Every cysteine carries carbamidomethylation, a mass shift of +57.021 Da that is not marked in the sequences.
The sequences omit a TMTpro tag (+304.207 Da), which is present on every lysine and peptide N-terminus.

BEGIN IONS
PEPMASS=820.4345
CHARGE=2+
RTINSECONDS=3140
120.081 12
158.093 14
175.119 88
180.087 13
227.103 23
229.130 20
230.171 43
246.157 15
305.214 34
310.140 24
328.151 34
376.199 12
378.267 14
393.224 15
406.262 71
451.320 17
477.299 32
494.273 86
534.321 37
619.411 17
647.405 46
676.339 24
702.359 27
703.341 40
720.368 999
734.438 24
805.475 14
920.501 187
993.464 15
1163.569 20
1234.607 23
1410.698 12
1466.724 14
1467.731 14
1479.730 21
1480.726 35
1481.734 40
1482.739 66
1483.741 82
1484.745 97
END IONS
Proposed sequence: TAGLSADPETFAR, probability 0.99
Chemical formula: C65[13C]7H115N17[15N]2O24
Calculated monoisotopic mass: 1638.8538 Da
Share of listed intensity explained: 80%
What each peak is:
mz,ion
175.119,y1
246.157,y2
393.224,y3
494.273,y4
720.368,y6
993.464,y9
1163.569,y11
1234.607,y12
406.262,b1
477.299,b2
534.321,b3
647.405,b4
734.438,b5
805.475,b6
920.501,b7
158.093,y1-NH3
229.130,y2-NH3
376.199,y3-NH3
702.359,y6-H2O
703.341,y6-NH3
378.267,a1
619.411,a4
227.103,int(PE)
310.140,int(PET-H2O)
328.151,int(PET)
120.081,immonium F
305.214,intact tag

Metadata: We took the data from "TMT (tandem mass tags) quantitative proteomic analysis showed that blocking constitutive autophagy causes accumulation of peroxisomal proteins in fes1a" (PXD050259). This one is from Arabidopsis thaliana. The sample: material: seedlings; medium: MS solid medium. Protease for the digest: trypsin. Recorded with HCD fragmentation (instrument: Q Exactive HF).